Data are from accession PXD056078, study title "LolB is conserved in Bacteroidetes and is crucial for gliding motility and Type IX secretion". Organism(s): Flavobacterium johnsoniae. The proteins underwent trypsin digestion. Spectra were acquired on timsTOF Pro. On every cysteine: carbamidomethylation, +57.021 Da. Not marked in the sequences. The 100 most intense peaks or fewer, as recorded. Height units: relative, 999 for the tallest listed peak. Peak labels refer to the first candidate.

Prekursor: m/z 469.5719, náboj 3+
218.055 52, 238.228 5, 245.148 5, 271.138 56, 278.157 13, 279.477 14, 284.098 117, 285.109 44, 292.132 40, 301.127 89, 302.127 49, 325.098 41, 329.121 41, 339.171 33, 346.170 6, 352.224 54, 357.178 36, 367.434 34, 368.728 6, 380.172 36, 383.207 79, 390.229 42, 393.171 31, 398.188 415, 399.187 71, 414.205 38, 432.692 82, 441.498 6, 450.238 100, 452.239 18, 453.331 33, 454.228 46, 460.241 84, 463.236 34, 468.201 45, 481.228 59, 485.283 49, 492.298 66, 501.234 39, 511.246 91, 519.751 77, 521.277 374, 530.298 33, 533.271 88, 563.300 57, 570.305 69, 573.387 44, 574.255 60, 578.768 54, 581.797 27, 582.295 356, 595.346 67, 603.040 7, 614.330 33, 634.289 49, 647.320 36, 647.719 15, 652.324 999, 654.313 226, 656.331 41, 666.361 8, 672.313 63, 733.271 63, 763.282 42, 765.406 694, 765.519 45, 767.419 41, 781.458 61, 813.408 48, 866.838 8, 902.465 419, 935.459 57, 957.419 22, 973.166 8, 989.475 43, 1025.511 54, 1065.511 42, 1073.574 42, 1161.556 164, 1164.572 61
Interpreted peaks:
* 450.24 = y4
* 521.28 = y5
* 652.32 = y6
* 765.41 = y7
* 383.21 = y7²⁺
* 902.47 = y8
* 1065.51 = y9
* 533.27 = y9²⁺
* 581.80 = y10²⁺
* 647.32 = y11²⁺
* 301.13 = int(YH)
Interpretation: LMPYHIMAGAFR
Match confidence: 0.99
PTMs: none
Elemental formula: C65H99N17O14S2
Explained intensity: 43%
Backbone bonds with an ion: 8 of 11
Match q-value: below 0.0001
Measured neutral mass: 1405.694 Da
Stretches of unproven order: G9-R12